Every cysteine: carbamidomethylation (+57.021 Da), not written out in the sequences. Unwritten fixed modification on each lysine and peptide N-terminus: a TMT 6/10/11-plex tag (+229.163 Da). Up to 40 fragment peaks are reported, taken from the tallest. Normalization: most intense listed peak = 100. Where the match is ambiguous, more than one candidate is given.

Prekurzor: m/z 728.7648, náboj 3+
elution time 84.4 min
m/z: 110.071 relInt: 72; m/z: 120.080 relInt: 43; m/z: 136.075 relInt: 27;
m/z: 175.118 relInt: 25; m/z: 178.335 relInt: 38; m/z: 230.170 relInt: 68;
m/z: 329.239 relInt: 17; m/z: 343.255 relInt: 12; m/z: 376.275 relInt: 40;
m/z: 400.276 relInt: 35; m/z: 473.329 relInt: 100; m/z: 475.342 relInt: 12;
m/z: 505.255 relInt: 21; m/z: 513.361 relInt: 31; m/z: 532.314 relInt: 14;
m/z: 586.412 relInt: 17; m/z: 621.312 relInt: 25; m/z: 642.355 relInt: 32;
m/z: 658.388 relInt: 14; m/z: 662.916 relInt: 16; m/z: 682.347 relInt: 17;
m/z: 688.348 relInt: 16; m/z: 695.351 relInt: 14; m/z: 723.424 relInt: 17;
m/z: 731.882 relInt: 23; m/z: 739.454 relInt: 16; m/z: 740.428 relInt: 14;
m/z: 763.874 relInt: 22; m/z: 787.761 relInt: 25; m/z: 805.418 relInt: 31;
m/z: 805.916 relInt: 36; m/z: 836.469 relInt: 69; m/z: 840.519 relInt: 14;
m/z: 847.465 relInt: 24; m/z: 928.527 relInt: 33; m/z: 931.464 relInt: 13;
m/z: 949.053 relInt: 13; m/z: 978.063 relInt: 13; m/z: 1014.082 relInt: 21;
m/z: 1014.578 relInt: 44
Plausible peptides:
* VAIPEVKEIIEGCIR - 99%
Molecular formula: C92[13C]8H172N22[15N]2O27S; Intensity explained: 33%; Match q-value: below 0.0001; Protein: Serine/threonine-protein kinase WNK1 (WNK1, Q9H4A3); Location: 447-461; Measured neutral mass: 2183.273 Da; Stretches of unproven order: P4-E5, V6-E8, I9-E11, G12-C13
Assigned peaks: y1 (175.12); whole tag (230.17); b1 (329.24); b2 (400.28); y4 (505.26); b3 (513.36); b8^2+ (662.92); y10^2+ (723.42); b5 (739.45); y12^2+ (836.47); b11^2+ (840.52); y14^2+ (928.53); b13^2+ (949.05)

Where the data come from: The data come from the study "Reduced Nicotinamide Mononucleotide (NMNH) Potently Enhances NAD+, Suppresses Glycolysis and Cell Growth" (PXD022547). This sample is of Homo sapiens origin. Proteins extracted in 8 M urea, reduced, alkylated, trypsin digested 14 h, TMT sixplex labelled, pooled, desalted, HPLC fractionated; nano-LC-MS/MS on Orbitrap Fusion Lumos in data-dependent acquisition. Recorded for this sample: material: cultured cells. The sample was digested using trypsin. Run on Orbitrap Fusion Lumos, fragmented with HCD.